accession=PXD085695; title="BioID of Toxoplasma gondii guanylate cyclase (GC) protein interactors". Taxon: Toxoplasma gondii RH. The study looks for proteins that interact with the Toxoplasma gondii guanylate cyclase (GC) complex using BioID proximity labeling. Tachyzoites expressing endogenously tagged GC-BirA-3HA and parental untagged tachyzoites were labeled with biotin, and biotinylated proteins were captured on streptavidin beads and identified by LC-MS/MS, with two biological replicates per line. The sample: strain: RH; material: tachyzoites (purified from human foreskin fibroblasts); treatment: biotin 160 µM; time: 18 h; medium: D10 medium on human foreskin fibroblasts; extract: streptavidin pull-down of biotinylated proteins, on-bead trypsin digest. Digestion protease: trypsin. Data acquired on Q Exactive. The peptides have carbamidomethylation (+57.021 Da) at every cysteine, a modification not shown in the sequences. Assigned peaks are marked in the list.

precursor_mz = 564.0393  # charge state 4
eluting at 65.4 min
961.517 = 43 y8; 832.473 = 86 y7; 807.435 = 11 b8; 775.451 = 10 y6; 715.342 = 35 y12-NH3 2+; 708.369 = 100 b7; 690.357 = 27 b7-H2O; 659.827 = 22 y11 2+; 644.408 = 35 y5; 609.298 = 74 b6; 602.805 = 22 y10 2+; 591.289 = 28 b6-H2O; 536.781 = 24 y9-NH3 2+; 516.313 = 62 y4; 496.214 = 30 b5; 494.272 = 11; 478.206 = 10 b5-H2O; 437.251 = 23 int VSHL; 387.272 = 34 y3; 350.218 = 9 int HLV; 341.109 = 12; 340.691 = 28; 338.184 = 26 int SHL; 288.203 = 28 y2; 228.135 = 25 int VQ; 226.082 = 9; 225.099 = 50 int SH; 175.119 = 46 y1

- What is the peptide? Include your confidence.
  N[Deamidated]GVSHLVVQNDQEGMKEVLR (98%)

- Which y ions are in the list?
  y1, y2, y3, y4, y5, y6, y7, y8, y10 and y11.

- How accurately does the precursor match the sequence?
  Calculation gives m/z 564.0378, hence an error of +2.7 ppm.

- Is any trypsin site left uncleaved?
  1: after K16.